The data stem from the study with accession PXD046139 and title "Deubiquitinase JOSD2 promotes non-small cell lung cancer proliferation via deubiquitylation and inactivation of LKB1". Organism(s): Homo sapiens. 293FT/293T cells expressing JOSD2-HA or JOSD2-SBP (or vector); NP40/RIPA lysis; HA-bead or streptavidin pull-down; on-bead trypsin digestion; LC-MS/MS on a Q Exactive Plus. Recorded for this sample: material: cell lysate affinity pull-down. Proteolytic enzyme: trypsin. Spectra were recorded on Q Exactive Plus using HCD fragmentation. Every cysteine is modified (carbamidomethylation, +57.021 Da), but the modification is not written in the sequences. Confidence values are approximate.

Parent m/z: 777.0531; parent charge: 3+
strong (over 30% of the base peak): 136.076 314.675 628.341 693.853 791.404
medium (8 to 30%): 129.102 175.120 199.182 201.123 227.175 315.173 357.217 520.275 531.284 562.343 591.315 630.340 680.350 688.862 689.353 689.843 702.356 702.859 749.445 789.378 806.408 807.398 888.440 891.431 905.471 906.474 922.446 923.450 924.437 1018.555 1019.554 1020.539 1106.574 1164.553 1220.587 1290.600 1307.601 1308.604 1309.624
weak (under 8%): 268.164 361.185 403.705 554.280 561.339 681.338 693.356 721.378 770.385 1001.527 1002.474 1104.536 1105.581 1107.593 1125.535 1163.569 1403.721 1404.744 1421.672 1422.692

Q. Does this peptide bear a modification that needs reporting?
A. No, none to report.

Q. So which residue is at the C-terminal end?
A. Arginine, written R.

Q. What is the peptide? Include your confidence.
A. KDLYANTVLSGGSTMYPGIADR (99%)

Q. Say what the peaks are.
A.
mz,ion
628.341,y(6)
136.076,imm(Y)
791.404,y(7)
314.675,y(6)++
905.471,b(8)
923.450,y(8) M+1
175.120,y(1)
922.446,y(8)
591.315,b(5)
888.440,b(8)-NH3
1018.555,b(9)
789.378,b(7)-NH3
531.284,y(5)
520.275,b(4)
806.408,b(7)
201.123,TV internal
891.431,b(17)-NH3++
357.217,b(3)
361.185,y(3)
1105.581,b(10)
268.164,PGI internal
403.705,b(7)++
1001.527,b(9)-NH3

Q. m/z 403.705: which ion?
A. The ion observed at m/z 403.705 is b(7)++. It represents the first 7 residues (KDLYANT), charge 2+.